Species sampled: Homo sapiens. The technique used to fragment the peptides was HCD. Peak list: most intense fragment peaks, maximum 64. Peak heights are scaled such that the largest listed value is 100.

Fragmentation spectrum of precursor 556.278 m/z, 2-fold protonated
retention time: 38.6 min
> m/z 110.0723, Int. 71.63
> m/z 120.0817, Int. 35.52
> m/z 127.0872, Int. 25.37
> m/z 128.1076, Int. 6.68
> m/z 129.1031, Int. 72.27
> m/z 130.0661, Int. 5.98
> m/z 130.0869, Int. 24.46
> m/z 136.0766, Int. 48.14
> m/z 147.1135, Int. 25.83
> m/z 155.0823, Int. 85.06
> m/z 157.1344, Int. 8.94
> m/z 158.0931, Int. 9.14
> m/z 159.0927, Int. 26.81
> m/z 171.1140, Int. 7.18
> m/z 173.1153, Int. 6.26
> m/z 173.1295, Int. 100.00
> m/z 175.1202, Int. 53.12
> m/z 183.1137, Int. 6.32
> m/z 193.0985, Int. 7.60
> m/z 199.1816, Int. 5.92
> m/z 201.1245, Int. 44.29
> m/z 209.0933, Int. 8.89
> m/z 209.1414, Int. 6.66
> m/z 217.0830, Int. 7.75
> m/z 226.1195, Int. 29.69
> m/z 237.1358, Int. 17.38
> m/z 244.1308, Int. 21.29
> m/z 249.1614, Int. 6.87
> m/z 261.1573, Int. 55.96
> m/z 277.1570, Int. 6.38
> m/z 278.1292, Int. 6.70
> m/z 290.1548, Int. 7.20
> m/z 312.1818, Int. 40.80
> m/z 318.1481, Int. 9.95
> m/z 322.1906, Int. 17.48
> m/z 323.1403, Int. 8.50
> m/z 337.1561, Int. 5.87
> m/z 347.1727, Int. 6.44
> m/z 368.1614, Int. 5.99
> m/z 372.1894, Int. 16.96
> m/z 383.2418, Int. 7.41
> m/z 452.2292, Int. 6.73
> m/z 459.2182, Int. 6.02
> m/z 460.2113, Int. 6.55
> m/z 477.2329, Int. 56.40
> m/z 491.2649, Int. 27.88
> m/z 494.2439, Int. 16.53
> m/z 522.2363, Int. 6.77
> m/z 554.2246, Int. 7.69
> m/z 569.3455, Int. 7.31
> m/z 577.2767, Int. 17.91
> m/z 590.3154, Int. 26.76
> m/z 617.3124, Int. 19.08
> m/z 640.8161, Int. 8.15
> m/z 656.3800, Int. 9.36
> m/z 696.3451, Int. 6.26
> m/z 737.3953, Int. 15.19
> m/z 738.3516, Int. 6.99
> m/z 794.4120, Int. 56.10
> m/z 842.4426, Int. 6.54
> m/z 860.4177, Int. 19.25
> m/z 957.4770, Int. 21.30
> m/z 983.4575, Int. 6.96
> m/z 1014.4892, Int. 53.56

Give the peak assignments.
y1 +K (147.1135), y2 +N (261.1573), y4 +SE (477.2329), y5 +L (590.3154), y6 +F (737.3953), y7 +G (794.4120), y8 +Y (957.4770), y9 +G (1014.4892), b2 +PG (155.0823), b3 +Y (318.1481), b5 +GF (522.2363), y1-H2O (129.1031), y1-NH3 (130.0869), y2-NH3 (244.1308), y3-H2O (372.1894), y4-H2O (459.2182), y4-NH3 (460.2113), b6-H2O (617.3124), a2 (127.0872), a3 (290.1548), a5 (494.2439), internal LS-CO (173.1295), internal LS-H2O (183.1137), internal LS (201.1245), internal SE (217.0830), internal YGF (368.1614), imm. F (120.0817), imm. Y (136.0766)

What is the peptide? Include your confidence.
1. PGYGFLSENK 99%

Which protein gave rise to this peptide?
Propionyl-CoA carboxylase alpha chain, mitochondrial (PCCA, P05165), residues 141 to 150.

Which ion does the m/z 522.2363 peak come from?
Ion b5 is the peak at m/z 522.2363: the first 5 residues (PGYGF), charge 1+.